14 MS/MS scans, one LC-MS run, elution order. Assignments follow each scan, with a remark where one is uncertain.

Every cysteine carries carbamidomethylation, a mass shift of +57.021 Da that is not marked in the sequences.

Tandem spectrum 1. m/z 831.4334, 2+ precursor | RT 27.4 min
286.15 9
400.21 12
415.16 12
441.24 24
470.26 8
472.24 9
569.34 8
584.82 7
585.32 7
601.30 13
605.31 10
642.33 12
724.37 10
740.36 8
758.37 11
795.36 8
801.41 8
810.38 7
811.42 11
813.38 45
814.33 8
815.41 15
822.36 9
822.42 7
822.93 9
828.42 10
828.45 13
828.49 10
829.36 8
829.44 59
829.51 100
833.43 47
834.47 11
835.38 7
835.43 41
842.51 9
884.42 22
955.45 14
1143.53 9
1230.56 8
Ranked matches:
#1 LTQEDKTQIEELSK [very likely, 90%]
Modified residues: none; Precursor mass error: +0.2 ppm
Explained peaks:
ion	m/z
b4	472.24
y5	605.31
y12++	724.37
b13++	758.37
prec-H2O++	822.42
prec-NH3++	822.93
y7-H2O	828.45
y7-NH3	829.44
Likely co-fragmented peptide: GSGSGSSSTAAPDSGYFK [z=2] - y5 601.30, y7 813.38, y8 884.42, y9 955.45, y11 1143.53, y12 1230.56

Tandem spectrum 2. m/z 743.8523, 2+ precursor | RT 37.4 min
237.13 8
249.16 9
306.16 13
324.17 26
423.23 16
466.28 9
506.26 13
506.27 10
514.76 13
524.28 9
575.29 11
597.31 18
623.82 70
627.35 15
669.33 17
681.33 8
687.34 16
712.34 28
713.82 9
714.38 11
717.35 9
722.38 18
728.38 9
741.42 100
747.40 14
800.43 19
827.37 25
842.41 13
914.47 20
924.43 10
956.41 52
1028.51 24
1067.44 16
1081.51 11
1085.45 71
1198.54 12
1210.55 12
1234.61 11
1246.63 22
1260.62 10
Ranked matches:
#1 YIENNMSSPYLR [very likely, 90%]
Modified residues: none; Precursor mass error: -1.5 ppm
Explained peaks:
ion	m/z
a2	249.16
y6	722.38
y9	1081.51
y10	1210.55

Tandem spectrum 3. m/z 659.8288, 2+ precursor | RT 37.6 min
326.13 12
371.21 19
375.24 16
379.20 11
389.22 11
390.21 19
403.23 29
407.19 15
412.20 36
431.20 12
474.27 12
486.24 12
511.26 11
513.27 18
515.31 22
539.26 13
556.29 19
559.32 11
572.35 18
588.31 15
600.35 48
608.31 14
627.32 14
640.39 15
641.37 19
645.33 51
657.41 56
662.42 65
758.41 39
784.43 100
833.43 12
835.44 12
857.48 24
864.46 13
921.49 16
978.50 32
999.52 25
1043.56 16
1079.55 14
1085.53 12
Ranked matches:
#1 NPEGTGYPIGWK [very likely, 90%]
Modified residues: none; Precursor mass error: +5.8 ppm
Explained peaks:
ion	m/z
y3	390.21
y5	600.35
y8	921.49
y9	978.50

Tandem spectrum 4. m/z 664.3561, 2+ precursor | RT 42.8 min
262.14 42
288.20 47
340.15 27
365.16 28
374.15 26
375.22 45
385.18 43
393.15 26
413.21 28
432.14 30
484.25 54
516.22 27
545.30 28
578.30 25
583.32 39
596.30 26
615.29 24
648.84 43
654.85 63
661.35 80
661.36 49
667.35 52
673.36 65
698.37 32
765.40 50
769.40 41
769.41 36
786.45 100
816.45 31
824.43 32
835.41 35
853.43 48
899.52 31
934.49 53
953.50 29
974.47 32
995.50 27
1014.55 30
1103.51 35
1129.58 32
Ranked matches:
#1 DQLQGILFHEK [toss-up, 60%]
#2 QVSPSRQVSPSR [long shot, 10%]
Explained peaks for the first candidate:
ion	m/z
b3-NH3	340.15
y3	413.21
y5	673.36
y6-NH3	769.41
y6	786.45
y8-H2O	953.50

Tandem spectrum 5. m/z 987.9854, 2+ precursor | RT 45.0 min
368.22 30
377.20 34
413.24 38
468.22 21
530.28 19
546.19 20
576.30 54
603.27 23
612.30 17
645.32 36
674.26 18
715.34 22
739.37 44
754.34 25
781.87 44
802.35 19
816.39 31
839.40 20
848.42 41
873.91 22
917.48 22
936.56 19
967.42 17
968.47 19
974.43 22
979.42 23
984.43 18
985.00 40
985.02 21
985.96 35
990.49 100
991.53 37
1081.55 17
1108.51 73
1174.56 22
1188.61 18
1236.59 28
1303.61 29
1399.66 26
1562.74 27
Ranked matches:
#1 VEAIYYKPQEVYDAMR [very likely, 90%]
Modified residues: none; Precursor mass error: +0.3 ppm
Explained peaks:
ion	m/z
y3	377.20
b4	413.24
b5	576.30
b6	739.37
y6	754.34
y12++	781.87
y14++	873.91
y9	1108.51
y10	1236.59
y11	1399.66
y12	1562.74

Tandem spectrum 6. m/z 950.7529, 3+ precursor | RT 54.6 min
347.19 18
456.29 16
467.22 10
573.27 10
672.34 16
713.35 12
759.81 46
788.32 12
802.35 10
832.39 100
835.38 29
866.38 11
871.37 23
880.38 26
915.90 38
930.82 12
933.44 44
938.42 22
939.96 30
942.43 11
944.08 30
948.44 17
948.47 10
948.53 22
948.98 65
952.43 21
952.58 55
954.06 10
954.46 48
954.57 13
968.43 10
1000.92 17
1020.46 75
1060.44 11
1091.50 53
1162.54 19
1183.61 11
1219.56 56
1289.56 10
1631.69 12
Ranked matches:
#1 MSAHEDFLELDDDLGAASTPCEVAEK [very likely, 90%]
Modified residues: only the fixed ones; Precursor mass error: -0.1 ppm
Explained peaks:
ion	m/z
y3	347.19
y8++	467.22
y11-NH3++	573.27
b13++	759.81
y7	832.39
b16-H2O++	871.37
b16++	880.38
b17++	915.90
y8	933.44
b19-H2O++	1000.92
y9	1020.46
b9	1060.44
y10	1091.50
y11	1162.54
y12	1219.56
b14	1631.69

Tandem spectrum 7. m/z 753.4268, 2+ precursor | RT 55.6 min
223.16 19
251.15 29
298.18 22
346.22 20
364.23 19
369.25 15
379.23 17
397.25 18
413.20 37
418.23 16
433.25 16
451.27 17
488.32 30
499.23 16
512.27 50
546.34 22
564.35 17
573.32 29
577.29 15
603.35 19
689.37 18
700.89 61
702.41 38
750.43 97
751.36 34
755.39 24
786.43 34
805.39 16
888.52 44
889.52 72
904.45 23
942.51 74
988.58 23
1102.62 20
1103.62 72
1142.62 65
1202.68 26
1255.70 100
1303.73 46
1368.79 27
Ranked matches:
#1 HLISIPIWEELR [very likely, 90%]
Modified residues: none; Precursor mass error: -0.8 ppm
Explained peaks:
ion	m/z
a2	223.16
b2	251.15
internal SIP	298.18
b3-H2O	346.22
b3	364.23
b4-H2O	433.25
b4	451.27
b5-H2O	546.34
b5	564.35
y7	942.51
y9	1142.62
y10	1255.70
y11	1368.79

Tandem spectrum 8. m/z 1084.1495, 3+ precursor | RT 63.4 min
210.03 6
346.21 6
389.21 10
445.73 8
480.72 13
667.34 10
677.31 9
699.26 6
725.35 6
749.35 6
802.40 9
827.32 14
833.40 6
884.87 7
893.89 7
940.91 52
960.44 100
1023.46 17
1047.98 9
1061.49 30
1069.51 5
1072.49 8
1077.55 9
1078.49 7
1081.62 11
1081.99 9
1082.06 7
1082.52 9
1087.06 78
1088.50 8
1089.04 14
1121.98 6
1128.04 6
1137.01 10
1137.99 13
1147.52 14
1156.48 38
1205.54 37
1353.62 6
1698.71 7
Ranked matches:
#1 M(+15.99)TSDTFQDTIGNEELSLFGSTPNNSDSAQK [very likely, 90%]
Modified residues: oxidation on M1; Precursor mass error: +0.3 ppm
Explained peaks:
ion	m/z
y3	346.21
y9++	480.72
b6	699.26
y7	749.35
b7	827.32
y16++	833.40
y9	960.44
y20++	1047.98
y10	1061.49
prec-NH3+++	1078.49
b10	1156.48
y12	1205.54
b15	1698.71

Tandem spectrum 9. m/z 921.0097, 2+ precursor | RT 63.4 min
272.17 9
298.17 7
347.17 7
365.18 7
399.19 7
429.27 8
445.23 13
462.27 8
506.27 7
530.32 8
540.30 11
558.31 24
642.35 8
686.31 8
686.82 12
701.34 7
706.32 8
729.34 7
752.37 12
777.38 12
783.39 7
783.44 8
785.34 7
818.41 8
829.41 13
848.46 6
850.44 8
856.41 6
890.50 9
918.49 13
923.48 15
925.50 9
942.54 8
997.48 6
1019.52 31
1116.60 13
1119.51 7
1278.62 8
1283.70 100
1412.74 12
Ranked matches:
#1 ITTLEPMISGLQEALPK [toss-up, 60%]
Explained peaks:
ion	m/z
b3-H2O	298.17
b4	429.27
internal TTLE	445.23
a5	530.32
b5-H2O	540.30
b5	558.31
y12++	642.35
y9-NH3	925.50
y12	1283.70
y13	1412.74

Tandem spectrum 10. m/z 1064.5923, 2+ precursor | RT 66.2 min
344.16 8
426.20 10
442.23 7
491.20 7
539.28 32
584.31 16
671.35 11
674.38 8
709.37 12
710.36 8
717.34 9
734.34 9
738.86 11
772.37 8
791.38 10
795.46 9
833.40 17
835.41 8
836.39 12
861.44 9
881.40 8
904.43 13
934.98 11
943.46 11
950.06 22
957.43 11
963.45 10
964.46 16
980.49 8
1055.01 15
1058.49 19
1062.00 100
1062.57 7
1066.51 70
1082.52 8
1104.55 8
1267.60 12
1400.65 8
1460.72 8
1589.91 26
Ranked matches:
#1 NDPVIPAFPDLHLSPAAILK [very likely, 90%]
Modified residues: none; Precursor mass error: -1.3 ppm
Explained peaks:
ion	m/z
b4	426.20
b5	539.28
y15++	795.46
b18++	934.98
y18++	950.06
b10	1066.51
y15	1589.91
Likely co-fragmented peptide: QNLSATFVNAFVNAGFGQDK [z=2] - y8 836.39, b8 861.44, y10 1082.52, y12 1267.60

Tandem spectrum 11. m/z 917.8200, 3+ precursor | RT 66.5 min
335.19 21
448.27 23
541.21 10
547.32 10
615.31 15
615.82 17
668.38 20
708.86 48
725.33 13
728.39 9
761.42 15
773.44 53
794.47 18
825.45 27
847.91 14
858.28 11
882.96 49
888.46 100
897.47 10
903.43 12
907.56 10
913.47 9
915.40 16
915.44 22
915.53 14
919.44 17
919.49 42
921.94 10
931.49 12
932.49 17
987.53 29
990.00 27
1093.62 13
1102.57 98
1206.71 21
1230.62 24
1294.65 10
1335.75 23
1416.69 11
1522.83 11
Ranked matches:
#1 VKPVQEIIEGIEWQDVDPDLLTSK [near certain, 99%]
Modified residues: none; Precursor mass error: +0.1 ppm
Explained peaks:
ion	m/z
y3	335.19
y4	448.27
b10++	547.32
y11++	615.82
b12++	668.38
y12++	708.86
b13++	761.42
y7	773.44
b7	794.47
b14++	825.45
b15++	882.96
y8	888.46
b8	907.56
b16++	932.49
y9	987.53
b17++	990.00
b10	1093.62
y10	1102.57
b11	1206.71
y11	1230.62
b23-NH3++	1294.65
b12	1335.75
y12	1416.69

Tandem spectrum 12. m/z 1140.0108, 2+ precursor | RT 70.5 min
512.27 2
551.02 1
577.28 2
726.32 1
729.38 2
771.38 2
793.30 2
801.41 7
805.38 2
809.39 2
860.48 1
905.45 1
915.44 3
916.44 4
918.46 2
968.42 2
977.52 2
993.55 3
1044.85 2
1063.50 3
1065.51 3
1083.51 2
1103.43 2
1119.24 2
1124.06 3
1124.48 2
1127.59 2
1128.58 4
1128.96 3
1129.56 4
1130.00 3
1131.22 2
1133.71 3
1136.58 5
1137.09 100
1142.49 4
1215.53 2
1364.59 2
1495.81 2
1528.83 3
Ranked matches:
#1 SPDDSYQYFLFDPELTGER [very likely, 90%]
Modified residues: none; Precursor mass error: +0.2 ppm
Explained peaks:
ion	m/z
b7	793.30
y7	801.41
y8	916.44
y9	1063.50
b9	1103.43

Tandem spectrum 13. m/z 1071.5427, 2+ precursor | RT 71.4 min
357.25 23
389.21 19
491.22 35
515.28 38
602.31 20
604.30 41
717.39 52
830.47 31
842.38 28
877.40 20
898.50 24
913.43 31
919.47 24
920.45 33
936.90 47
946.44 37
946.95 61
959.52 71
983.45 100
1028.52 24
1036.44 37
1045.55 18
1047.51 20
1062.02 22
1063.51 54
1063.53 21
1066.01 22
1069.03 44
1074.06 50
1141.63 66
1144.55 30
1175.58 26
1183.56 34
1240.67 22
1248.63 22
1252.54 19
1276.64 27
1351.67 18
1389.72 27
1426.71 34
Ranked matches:
#1 (-17.03)-QHLEILLESIPTM(+15.99)FQESK [very likely, 90%]
Modified residues: cyclisation to pyroglutamate on the N-terminus and oxidation on M13; Precursor mass error: -0.3 ppm
Explained peaks:
ion	m/z
b4	491.22
b5	604.30
b6	717.39
b7	830.47
b8	959.52
y8	983.45
b9-H2O	1028.52
b10-H2O	1141.63
y10	1183.56

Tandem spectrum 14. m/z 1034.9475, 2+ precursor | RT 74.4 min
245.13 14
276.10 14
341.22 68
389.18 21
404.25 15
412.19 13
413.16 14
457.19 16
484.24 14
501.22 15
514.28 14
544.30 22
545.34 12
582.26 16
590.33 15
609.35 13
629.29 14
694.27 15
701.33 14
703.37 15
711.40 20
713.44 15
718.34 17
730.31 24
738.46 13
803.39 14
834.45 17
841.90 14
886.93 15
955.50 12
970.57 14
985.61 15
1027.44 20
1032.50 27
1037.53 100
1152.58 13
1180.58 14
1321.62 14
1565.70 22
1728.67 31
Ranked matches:
#1 WGEMDEDDDFDFLLPPK [toss-up, 60%]
Explained peaks:
ion	m/z
y3	341.22
y11	1321.62
y13	1565.70
b14	1728.67

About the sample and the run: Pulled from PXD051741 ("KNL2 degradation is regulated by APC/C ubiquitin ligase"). Sample origin: Arabidopsis thaliana. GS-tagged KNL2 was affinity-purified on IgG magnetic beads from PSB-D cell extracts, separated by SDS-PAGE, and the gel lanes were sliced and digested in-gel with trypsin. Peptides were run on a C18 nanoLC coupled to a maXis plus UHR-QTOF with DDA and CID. Recorded for this sample: extract: IgG bead affinity purification, in-gel tryptic digest. The enzyme used for digestion was trypsin. Instrument = maXis.